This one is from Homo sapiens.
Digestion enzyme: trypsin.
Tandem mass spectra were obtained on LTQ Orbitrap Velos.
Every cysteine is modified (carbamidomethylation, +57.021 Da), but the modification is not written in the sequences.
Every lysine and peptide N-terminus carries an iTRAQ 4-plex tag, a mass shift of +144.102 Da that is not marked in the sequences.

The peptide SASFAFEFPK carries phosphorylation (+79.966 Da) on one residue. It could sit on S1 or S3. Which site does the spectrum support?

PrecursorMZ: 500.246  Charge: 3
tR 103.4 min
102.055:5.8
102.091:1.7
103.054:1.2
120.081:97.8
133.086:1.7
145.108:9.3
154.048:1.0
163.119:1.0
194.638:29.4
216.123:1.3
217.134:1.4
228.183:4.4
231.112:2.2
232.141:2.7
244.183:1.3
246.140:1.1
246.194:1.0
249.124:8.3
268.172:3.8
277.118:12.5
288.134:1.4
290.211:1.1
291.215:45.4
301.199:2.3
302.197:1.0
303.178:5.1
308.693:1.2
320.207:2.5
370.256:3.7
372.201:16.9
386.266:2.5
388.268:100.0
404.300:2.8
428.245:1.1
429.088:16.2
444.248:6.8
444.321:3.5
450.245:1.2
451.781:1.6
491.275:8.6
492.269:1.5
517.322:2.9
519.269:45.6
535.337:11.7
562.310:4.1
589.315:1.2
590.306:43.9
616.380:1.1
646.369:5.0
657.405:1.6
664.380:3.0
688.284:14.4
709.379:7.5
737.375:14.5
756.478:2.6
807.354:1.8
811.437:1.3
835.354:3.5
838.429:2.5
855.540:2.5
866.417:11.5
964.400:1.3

The site is S3, and the peptide is written SAS[+79.9663]FAFEFPK. It is S3, and not S1, that fits b1 at 232.141 and b2 at 303.178.

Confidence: 0.99
Peak identities: 102.055 (Imm-E), 120.081 (Imm-F), 145.108 (whole tag), 194.638 (y2(2+)), 232.141 (b1), 249.124 (int FE-28), 268.172 (y3(2+)), 277.118 (int FE), 291.215 (y1), 303.178 (b2), 370.256 (y2-18), 372.201 (b3-98), 388.268 (y2), 519.269 (b4-98), 535.337 (y3), 590.306 (b5-98), 646.369 (y4-18), 664.380 (y4), 688.284 (b5), 737.375 (b6-98), 807.354 (a6), 835.354 (b6), 866.417 (b7-98), 964.400 (b7)